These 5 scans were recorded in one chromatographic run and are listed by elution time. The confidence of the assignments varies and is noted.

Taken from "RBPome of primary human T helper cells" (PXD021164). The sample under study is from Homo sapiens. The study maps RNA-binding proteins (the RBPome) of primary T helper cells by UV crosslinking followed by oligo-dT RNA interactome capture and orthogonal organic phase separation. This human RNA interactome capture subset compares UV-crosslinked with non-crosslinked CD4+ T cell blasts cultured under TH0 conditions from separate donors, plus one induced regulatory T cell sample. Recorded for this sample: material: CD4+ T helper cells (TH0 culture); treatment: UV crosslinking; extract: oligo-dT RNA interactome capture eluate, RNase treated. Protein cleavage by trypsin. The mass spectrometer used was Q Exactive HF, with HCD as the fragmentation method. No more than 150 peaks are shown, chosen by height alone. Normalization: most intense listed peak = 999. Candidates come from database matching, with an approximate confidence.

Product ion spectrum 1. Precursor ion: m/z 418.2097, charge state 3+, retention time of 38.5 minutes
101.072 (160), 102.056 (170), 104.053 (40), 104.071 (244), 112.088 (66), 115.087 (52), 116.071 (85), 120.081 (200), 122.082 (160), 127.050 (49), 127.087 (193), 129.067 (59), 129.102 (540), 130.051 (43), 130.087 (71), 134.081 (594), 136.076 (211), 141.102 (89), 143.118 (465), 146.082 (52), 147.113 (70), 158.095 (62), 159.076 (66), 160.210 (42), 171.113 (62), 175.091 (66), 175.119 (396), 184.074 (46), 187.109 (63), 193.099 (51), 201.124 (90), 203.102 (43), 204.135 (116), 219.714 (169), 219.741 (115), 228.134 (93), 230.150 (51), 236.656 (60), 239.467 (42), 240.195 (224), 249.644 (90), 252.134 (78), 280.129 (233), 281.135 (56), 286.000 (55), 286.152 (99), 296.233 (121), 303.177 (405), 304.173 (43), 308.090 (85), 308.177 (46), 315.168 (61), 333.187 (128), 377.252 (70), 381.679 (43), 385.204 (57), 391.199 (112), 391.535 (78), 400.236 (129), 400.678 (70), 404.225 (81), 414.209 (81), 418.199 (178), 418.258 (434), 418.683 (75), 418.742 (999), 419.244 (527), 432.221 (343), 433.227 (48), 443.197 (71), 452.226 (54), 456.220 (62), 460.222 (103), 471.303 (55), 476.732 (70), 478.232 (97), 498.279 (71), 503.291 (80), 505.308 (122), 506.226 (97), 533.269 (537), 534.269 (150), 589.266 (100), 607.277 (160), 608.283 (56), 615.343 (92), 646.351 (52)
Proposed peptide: [Carbamidomethyl]-EKYEITEQR
ID confidence: 40%
Alternatives: E[Carbamidomethyl]KYEITEQR (30%); EK[Carbamidomethyl]YEITEQR (5%)
Annotated peaks (first sequence):
immonium Q: 101.072
immonium E: 102.056
immonium R-NH3: 112.088
immonium Y: 136.076
y1-NH3: 158.095
a1: 159.076
y1: 175.119
y2-NH3: 286.152
y2: 303.177
b2: 315.168
y3-H2O: 414.209
y3: 432.221
y3 13C: 433.227
b3-H2O: 460.222
b3: 478.232
y4: 533.269
y4 13C: 534.269
b4-H2O: 589.266
b4: 607.277
b4 13C: 608.283
y5: 646.351

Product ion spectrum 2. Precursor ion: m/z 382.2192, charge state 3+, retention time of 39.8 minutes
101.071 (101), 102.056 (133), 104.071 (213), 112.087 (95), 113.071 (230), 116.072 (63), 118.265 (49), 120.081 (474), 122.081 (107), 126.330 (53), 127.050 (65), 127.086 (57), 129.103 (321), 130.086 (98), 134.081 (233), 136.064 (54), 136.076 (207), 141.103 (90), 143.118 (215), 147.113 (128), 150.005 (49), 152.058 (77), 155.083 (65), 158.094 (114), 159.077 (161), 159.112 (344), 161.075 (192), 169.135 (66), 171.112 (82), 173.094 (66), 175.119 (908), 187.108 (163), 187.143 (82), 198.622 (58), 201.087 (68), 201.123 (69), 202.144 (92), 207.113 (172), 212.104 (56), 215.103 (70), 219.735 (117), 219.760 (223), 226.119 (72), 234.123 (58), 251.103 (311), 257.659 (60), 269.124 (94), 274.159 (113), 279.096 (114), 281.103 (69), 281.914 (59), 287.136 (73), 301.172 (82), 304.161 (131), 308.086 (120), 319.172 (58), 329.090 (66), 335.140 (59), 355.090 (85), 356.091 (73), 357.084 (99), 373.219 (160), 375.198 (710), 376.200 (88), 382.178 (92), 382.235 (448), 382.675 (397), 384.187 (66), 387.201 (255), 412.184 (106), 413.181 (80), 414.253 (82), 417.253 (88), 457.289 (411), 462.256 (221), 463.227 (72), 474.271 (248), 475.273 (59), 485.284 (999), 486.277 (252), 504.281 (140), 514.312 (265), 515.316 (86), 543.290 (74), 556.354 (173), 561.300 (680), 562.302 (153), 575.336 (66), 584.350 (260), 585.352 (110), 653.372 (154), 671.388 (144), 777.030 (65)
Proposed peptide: [Carbamidomethyl]-RISAVSVAER
ID confidence: 65%
Annotated peaks:
immonium E: 102.056
immonium R-NH3: 112.087
y1-NH3: 158.094
y1: 175.119
b3-H2O++: 198.622
y2-NH3: 287.136
y2: 304.161
y3: 375.198
y3 13C: 376.200
b3: 414.253
a4: 457.289
y4: 474.271
y4 13C: 475.273
b4: 485.284
y5-H2O: 543.290
a5: 556.354
y5: 561.300
y5 13C: 562.302
b5: 584.350
b5 13C: 585.352
b6-H2O: 653.372
b6: 671.388

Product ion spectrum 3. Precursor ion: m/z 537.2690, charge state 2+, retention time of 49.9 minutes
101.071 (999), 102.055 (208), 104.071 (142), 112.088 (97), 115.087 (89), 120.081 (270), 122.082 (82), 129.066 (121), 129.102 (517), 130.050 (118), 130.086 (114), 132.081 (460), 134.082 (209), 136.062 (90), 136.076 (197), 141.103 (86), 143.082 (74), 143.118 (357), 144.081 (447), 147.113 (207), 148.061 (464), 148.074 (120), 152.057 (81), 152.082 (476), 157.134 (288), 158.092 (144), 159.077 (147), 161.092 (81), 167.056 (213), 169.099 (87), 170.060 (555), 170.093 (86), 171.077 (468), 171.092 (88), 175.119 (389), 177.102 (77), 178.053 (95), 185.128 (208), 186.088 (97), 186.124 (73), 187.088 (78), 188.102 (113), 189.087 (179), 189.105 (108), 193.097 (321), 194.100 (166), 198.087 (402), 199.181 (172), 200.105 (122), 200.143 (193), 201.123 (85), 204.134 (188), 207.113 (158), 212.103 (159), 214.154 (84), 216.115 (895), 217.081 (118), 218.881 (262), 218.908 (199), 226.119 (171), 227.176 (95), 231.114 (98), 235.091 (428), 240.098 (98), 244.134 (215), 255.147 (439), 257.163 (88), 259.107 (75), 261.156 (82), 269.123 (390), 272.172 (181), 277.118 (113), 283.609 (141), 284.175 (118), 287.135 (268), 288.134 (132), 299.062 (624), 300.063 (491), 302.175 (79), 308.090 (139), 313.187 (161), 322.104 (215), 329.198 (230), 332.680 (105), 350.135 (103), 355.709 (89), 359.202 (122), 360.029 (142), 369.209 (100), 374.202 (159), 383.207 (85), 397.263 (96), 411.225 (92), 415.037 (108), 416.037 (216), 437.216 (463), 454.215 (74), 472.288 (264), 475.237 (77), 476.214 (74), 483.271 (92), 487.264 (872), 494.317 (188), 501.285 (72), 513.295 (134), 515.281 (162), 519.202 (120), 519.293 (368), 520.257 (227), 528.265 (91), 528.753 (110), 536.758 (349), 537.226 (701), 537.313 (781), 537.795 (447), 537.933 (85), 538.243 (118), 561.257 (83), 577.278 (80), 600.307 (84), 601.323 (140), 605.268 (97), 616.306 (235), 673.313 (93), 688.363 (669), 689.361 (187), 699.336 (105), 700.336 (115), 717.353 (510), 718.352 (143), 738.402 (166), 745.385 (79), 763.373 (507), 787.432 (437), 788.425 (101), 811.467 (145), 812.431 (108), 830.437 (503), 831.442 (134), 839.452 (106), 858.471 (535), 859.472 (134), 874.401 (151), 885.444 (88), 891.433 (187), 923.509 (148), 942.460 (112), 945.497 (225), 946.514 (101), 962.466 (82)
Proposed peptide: [Carbamidomethyl]-WIRPQTSE
ID confidence: 40%
Annotated peaks:
immonium Q: 101.071
immonium E: 102.055
immonium R-NH3: 112.088
y1-H2O: 130.050
y1: 148.061
a1: 216.115
y2-H2O: 217.081
y2: 235.091
a2: 329.198
b6-H2O++: 411.225
b3: 513.295
p-H2O++: 528.265
p-NH3++: 528.753
y5: 561.257
y6-H2O: 699.336
y6: 717.353
y6 13C: 718.352
b5: 738.402
y7-H2O: 812.431
y7: 830.437
y7 13C: 831.442
b6: 839.452

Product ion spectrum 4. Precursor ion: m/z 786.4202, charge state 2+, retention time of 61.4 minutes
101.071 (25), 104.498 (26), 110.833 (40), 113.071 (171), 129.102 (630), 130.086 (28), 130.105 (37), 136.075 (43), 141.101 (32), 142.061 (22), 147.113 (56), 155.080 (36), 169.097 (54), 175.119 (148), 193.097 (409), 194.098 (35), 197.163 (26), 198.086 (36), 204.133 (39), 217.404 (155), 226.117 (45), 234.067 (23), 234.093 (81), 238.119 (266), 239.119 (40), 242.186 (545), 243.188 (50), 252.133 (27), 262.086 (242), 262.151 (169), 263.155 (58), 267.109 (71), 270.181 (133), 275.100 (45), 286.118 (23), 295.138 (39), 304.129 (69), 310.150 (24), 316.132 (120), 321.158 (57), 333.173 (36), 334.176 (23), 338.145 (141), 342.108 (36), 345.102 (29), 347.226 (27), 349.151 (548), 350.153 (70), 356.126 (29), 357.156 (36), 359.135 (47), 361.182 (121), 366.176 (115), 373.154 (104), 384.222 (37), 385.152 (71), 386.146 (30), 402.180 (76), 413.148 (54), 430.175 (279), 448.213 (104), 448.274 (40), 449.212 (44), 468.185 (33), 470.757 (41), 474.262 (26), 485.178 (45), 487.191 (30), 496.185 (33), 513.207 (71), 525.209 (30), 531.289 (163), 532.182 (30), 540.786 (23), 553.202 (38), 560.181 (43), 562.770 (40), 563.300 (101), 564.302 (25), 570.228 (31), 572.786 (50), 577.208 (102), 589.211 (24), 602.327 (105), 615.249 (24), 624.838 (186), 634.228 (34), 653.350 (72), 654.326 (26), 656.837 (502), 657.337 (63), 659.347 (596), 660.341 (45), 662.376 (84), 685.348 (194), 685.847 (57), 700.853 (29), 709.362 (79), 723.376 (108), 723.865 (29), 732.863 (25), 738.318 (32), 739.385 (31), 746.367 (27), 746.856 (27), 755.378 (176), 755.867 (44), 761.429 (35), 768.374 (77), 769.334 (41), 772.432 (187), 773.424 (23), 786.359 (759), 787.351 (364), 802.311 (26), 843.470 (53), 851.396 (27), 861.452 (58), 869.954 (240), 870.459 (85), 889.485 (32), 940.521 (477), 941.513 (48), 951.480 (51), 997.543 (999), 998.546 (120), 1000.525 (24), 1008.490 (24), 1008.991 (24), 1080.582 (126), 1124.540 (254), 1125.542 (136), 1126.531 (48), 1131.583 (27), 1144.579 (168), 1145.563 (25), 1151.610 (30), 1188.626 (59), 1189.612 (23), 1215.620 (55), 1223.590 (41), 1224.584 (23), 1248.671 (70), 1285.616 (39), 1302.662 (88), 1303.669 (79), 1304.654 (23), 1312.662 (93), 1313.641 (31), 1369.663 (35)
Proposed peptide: [Carbamidomethyl]-VLNGNQQVVDTSLK
ID confidence: 75%
Annotated peaks:
immonium Q: 101.071
a1: 129.102
y1-NH3: 130.086
a1 13C: 130.105
y1: 147.113
a2: 242.186
a2 13C: 243.188
b2: 270.181
y3: 347.226
b3: 384.222
y4: 448.274
y5: 563.300
y5 13C: 564.302
y6: 662.376
y7: 761.429
y8: 889.485
y9-NH3: 1000.525
y10: 1131.583
y11: 1188.626
y12-NH3: 1285.616
y12: 1302.662
y12 13C: 1303.669
b12: 1312.662

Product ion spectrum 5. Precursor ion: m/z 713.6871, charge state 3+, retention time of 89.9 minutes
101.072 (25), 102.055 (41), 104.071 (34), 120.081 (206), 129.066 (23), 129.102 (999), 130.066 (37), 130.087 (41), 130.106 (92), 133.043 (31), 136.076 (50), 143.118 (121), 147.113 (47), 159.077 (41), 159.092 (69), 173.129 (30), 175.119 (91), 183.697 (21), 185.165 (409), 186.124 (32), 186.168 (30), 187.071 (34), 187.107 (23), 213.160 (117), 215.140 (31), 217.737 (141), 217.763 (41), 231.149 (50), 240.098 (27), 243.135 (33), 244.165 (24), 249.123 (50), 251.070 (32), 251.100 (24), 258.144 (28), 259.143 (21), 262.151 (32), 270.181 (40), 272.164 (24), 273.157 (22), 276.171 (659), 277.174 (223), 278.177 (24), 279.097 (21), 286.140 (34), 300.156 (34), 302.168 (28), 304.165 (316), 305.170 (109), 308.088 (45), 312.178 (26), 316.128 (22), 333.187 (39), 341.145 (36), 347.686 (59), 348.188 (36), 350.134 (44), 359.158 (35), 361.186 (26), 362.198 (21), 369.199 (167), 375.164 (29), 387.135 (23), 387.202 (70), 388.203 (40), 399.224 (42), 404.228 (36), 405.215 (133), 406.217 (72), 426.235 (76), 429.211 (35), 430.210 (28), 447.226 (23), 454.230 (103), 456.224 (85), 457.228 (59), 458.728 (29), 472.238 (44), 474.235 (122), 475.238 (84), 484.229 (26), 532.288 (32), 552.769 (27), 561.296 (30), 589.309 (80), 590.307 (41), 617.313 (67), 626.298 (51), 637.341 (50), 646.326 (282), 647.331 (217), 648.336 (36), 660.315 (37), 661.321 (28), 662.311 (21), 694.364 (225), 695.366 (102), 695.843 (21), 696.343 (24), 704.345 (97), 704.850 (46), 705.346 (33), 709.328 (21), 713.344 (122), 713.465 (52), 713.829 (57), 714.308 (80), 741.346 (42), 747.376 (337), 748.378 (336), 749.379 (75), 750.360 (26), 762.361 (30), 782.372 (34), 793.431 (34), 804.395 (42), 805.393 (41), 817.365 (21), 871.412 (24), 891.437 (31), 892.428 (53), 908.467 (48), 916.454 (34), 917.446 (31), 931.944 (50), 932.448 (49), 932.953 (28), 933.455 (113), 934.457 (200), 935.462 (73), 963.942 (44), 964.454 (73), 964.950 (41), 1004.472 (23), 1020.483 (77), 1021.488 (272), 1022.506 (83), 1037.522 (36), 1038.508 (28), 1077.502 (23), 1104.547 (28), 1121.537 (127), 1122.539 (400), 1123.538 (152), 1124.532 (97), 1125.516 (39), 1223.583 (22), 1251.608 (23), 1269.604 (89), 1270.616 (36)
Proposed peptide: IVGELEQM[Oxidation]VSEDVPLDH[Carbamidomethyl]R
ID confidence: 70%
Annotated peaks:
immonium Q: 101.072
immonium E: 102.055
y1: 175.119
a2: 185.165
a2 13C: 186.168
b2: 213.160
b3: 270.181
y5++: 347.686
y5++ 13C: 348.188
y2: 369.199
b4: 399.224
y3: 484.229
y5: 694.364
y5 13C: 695.366
y12-NH3++: 741.346
y6: 793.431
y7-NH3: 891.437
y7: 908.467
b8: 916.454
y16-CH4SO++: 931.944
y16-CH4SO++ 13C: 932.448
y16-CH4SO++ 13C2: 932.953
y16++: 963.942
y17-H2O++: 1004.472
y8-NH3: 1020.483